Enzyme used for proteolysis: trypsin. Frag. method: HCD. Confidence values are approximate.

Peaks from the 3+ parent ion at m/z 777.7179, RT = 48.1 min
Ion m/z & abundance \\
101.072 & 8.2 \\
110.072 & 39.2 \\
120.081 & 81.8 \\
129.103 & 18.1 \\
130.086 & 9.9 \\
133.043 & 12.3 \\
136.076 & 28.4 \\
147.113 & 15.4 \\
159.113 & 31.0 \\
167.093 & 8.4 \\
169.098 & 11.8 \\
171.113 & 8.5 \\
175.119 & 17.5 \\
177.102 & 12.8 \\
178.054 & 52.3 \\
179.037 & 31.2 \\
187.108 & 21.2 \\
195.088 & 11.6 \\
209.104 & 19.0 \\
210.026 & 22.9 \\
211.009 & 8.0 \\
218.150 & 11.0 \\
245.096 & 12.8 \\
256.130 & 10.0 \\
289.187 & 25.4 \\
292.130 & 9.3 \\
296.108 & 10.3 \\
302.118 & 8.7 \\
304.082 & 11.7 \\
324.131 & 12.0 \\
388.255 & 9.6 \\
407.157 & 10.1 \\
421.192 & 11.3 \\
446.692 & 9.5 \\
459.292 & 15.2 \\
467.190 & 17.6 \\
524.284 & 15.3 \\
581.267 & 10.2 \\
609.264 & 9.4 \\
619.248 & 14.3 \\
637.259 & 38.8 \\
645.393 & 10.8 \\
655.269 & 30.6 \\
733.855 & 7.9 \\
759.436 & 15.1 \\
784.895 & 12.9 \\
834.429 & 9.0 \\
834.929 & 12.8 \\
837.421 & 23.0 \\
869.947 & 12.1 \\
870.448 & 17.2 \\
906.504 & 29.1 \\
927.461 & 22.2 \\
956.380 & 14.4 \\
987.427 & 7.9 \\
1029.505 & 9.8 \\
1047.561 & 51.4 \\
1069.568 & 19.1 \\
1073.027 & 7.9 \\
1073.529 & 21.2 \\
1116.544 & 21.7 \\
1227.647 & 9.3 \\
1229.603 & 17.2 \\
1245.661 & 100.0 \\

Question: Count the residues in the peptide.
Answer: 23 residues long.

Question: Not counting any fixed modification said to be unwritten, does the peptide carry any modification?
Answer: No, nothing to report.

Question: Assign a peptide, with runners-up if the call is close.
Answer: VSSGFDAVEGHPTPLGGYNLSAR
Certainty: confident

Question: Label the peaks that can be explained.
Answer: imm(H) = 110.072, imm(F) = 120.081, imm(Y) = 136.076, a2 = 159.113, internal-GH-CO = 167.093, b2-H2O = 169.098, internal-AV = 171.113, y1 = 175.119, b2 = 187.108, internal-GH = 195.088, b3-H2O = 256.130, internal-SGF = 292.130, internal-EGH = 324.131, internal-SGFD = 407.157, y10²⁺ = 524.284, y15²⁺ = 784.895, y16²⁺ = 834.429, y16²⁺+i = 834.929, y8 = 837.421, y17²⁺ = 869.947, y17²⁺+i = 870.448, y18²⁺ = 927.461, y20²⁺ = 1029.505, y10 = 1047.561, y21²⁺ = 1073.027, y22²⁺ = 1116.544, y12-H2O = 1227.647, y12 = 1245.661

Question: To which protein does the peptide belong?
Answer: Histone deacetylase 4 (HDAC4, P56524), residues 929 to 951.

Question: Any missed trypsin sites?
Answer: None.

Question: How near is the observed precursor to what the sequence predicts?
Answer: Theoretical m/z 777.7170; mass error +1.2 ppm.

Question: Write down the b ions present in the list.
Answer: b2.